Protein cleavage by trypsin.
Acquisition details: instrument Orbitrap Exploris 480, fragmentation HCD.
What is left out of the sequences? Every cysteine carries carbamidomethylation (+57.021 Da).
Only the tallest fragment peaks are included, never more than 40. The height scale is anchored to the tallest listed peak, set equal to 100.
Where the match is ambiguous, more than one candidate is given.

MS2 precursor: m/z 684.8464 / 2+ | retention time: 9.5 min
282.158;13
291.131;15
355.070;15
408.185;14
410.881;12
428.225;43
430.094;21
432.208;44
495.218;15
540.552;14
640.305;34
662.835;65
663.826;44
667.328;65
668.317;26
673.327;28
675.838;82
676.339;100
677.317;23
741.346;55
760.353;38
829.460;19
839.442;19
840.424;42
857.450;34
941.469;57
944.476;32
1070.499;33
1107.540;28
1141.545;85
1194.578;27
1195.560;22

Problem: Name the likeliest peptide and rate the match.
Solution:
1. ARAETVTGASYSR: confident, 99%

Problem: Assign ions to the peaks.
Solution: 676.339 -> parent-NH3 2+ | 1141.545 -> y11 | 675.838 -> parent-H2O 2+ | 941.469 -> y9 | 741.346 -> y7 | 428.225 -> b4 | 840.424 -> y8 | 857.450 -> b9 | 640.305 -> y6 | 1070.499 -> y10 | 944.476 -> b10 | 1107.540 -> b11 | 1194.578 -> b12 | 839.442 -> b9-H2O | 495.218 -> y4-NH3 | 408.185 -> y3-NH3 | 282.158 -> b3-NH3

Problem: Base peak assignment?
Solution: The peak at m/z 676.339 is parent-NH3 2+: the whole peptide after loss of ammonia.

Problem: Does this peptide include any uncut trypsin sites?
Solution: 1 missed: after R2.

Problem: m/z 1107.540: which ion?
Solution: Peak at m/z 1107.540, assigned b11: the first 11 residues (ARAETVTGASY), charge 1+.